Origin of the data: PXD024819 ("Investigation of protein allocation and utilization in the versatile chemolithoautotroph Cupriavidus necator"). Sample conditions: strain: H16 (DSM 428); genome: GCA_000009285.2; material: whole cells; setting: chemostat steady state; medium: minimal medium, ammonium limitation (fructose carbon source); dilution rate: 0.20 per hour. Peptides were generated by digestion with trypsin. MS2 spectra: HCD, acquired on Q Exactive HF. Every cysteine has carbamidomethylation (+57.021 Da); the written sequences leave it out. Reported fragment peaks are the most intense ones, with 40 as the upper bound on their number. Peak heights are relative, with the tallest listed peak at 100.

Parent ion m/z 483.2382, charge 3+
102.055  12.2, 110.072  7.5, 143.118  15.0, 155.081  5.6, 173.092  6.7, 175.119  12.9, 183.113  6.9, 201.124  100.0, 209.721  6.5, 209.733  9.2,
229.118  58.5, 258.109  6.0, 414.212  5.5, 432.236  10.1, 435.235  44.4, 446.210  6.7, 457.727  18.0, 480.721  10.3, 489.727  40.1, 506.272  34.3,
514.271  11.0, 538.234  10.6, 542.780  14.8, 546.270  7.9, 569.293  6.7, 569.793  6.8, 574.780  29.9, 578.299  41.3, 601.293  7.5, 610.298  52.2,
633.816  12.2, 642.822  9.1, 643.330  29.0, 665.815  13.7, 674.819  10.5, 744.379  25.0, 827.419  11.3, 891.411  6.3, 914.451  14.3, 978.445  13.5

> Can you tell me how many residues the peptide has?
Its length is 13 residues.

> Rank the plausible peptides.
VEAGLSM(+15.99)THAPYR (99%)

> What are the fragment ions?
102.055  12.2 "immonium E", 110.072  7.5 "immonium H", 143.118  15.0 "?", 155.081  5.6 "?", 173.092  6.7 "?", 175.119  12.9 "y1", 183.113  6.9 "?", 201.124  100.0 "a2", 209.721  6.5 "?", 209.733  9.2 "?",
229.118  58.5 "b2", 258.109  6.0 "internal EAG", 414.212  5.5 "y7-CH4SO(2+)", 432.236  10.1 "?", 435.235  44.4 "y3", 446.210  6.7 "y7(2+)", 457.727  18.0 "y8-CH4SO(2+)", 480.721  10.3 "y8-H2O(2+)", 489.727  40.1 "y8(2+)", 506.272  34.3 "y4",
514.271  11.0 "y9-CH4SO(2+)", 538.234  10.6 "?", 542.780  14.8 "y10-CH4SO(2+)", 546.270  7.9 "y9(2+)", 569.293  6.7 "?", 569.793  6.8 "?", 574.780  29.9 "y10(2+)", 578.299  41.3 "y11-CH4SO(2+)", 601.293  7.5 "y11-H2O(2+)", 610.298  52.2 "y11(2+)",
633.816  12.2 "?", 642.822  9.1 "y12-CH4SO(2+)", 643.330  29.0 "y5", 665.815  13.7 "y12-H2O(2+)", 674.819  10.5 "y12(2+)", 744.379  25.0 "y6", 827.419  11.3 "y7-CH4SO", 891.411  6.3 "y7", 914.451  14.3 "y8-CH4SO", 978.445  13.5 "y8"

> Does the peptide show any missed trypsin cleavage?
No missed sites.